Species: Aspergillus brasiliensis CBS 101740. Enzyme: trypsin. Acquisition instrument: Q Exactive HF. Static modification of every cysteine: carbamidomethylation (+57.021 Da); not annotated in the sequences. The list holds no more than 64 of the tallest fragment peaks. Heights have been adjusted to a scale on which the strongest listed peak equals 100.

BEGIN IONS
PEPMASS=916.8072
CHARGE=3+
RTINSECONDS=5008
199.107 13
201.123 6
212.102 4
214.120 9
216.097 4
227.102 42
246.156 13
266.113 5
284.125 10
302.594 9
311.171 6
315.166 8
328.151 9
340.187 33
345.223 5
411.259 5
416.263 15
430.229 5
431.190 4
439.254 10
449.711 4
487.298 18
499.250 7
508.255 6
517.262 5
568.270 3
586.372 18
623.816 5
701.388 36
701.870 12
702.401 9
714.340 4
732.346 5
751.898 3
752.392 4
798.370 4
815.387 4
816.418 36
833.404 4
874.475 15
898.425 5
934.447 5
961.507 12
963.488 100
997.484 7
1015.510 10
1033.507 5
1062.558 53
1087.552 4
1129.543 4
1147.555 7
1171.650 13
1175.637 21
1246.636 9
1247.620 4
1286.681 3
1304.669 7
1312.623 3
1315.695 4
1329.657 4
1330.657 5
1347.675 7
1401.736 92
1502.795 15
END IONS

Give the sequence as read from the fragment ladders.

The precursor at m/z 916.8072, charge 3+, has a neutral mass of 2747.400 Da.

y series, read from the C-terminus, beginning at water plus a proton (19.018):
y2 246.156: +227.138 = a gap, perhaps A + R, or L/I + N, or Q + V
y3 345.223: +99.067 = V
y4 416.263: +71.040 = A
y5 487.298: +71.035 = A
y6 586.372: +99.074 = V
y7 701.388: +115.016 = D
y8 816.418: +115.030 = D
y9 963.488: +147.070 = F
y10 1062.558: +99.070 = V
y11 1175.637: +113.079 = L/I
y12 1304.669: +129.032 = E
y13 1401.736: +97.067 = P
y14 1502.795: +101.059 = T
Step from the final y ion to the whole peptide (MH+): 1245.61 = residues not identified by this step

b series, N-terminal end first, starting from the mass of a proton (1.007):
b2 201.123: +200.116 = a gap, perhaps L/I + S, or T + V
b4 430.229: +229.106 = a gap, perhaps Q + T
b5 517.262: +87.033 = S
b7 732.346: +215.084 = a gap, perhaps N + T, or Q + S
b8 833.404: +101.058 = T
b9 934.447: +101.043 = T
b10 1033.507: +99.060 = V
b11 1147.555: +114.048 = N
b12 1246.636: +99.081 = V
b13 1347.675: +101.039 = T

So far the sequence reads [gap 200.116][gap 229.106]S[gap 215.084]TTVNVTPELVFDDVAAV[gap 227.138], with masses in place of the unread parts. I and L are not distinguished.

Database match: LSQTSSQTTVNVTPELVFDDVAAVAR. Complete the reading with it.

200.116 Da is LS, whose residues add up to 200.116.
229.106 Da is QT, whose residues add up to 229.106.
215.084 Da is SQ, whose residues add up to 215.091.
227.138 Da is AR, whose residues add up to 227.138.
Total: 2747.398 Da calculated, 2747.400 Da from the precursor.

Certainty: very strong, 99%
Peaks accounted for:
- 199.11: internal TP
- 201.12: b2
- 214.12: internal VN
- 216.10: internal SQ
- 227.10: internal PE
- 246.16: y2
- 311.17: b3-H2O
- 315.17: internal TVN
- 328.15: internal TPE
- 340.19: internal PEL
- 345.22: y3
- 416.26: y4
- 430.23: b4
- 439.25: internal PELV
- 487.30: y5
- 499.25: b5-H2O
- 517.26: b5
- 586.37: y6
- 701.39: y7
- 714.34: b7-H2O
- 732.35: b7
- 751.90: y14++
- 815.39: b8-H2O
- 816.42: y8
- 833.40: b8
- 934.45: b9
- 963.49: y9
- 1015.51: b10-H2O
- 1033.51: b10
- 1062.56: y10
- 1129.54: b11-H2O
- 1147.56: b11
- 1175.64: y11
- 1246.64: b12
- 1286.68: y12-H2O
- 1304.67: y12
- 1329.66: b13-H2O
- 1330.66: b13-NH3
- 1347.68: b13
- 1401.74: y13
- 1502.80: y14